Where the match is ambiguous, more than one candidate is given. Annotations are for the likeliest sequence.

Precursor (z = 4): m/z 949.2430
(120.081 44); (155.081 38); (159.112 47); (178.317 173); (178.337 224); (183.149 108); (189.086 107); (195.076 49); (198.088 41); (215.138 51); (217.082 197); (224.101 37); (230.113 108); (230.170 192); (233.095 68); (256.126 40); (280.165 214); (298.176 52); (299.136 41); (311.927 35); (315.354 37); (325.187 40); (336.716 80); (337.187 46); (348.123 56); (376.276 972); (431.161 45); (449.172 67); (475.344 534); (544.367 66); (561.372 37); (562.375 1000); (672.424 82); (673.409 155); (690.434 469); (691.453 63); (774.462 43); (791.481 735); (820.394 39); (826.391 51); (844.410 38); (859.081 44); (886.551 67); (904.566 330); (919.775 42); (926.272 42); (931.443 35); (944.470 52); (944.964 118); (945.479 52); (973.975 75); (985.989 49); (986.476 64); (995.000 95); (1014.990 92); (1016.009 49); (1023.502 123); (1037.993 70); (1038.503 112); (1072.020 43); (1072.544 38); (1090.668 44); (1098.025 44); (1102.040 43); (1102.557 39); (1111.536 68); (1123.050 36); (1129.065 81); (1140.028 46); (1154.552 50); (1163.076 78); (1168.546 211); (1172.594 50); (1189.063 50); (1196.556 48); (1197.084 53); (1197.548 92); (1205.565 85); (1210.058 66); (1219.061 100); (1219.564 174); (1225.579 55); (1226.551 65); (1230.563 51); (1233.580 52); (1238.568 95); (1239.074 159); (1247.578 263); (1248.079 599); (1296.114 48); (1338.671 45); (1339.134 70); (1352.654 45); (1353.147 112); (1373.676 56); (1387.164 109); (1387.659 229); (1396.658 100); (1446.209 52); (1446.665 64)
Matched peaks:
- 120.081: imm. F
- 155.081: GP internal
- 189.086: a2
- 215.138: LT internal
- 217.082: b2
- 230.113: TQ internal
- 230.170: intact tag
- 233.095: MT internal
- 280.165: PLS-H2O internal
- 298.176: PLS internal
- 336.716: y4-H2O(2+)
- 348.123: b3
- 376.276: y1
- 431.161: b4-H2O
- 449.172: b4
- 475.344: y2
- 544.367: y3-H2O
- 562.375: y3
- 672.424: y4-H2O
- 673.409: y4-NH3
- 690.434: y4
- 774.462: y5-NH3
- 791.481: y5
- 886.551: y6-H2O
- 904.566: y6
- 1037.993: b15(2+)
- 1038.503: b15(2+) iso1
- 1090.668: y8
- 1111.536: b16(2+)
- 1168.546: b17(2+)
- 1210.058: b18-H2O(2+)
- 1219.061: b18(2+)
- 1219.564: b18(2+) iso1
- 1238.568: b19-H2O(2+)
- 1239.074: b19-NH3(2+)
- 1247.578: b19(2+)
- 1248.079: b19(2+) iso1
- 1296.114: b20(2+)
- 1352.654: b21(2+)
- 1353.147: b21(2+) iso1
- 1387.164: b22-H2O(2+)
- 1387.659: b22-NH3(2+)
Rank 1: SEMTPEELQK[TMT6plex]REEEEFNTGPLSVLTQSVK[TMT6plex]
Estimated probability: 99%
PTMs: a TMT 6/10/11-plex tag on K10 and a TMT 6/10/11-plex tag on K29
Molecular formula: C158[13C]8H271N39[15N]2O57S
Error: -1.8 ppm
Share of listed intensity explained: 70%
Bonds covered: 16 of 28
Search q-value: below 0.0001
Protein: Small nuclear ribonucleoprotein Sm D2 (SNRPD2, P62316)
Location: 9-37
Precursor neutral mass: 3792.943 Da
Stretches of unproven order: S1-E2, P5-E15, S22-V23

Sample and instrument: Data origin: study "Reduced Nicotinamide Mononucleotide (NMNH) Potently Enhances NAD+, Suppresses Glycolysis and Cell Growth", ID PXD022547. The sample originates from Homo sapiens. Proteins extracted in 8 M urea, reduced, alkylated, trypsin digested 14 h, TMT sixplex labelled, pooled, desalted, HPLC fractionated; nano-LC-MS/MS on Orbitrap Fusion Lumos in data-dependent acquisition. Conditions of this sample: material: cultured cells. Protein digestion was performed with trypsin. Acquisition details: instrument Orbitrap Fusion Lumos, fragmentation HCD.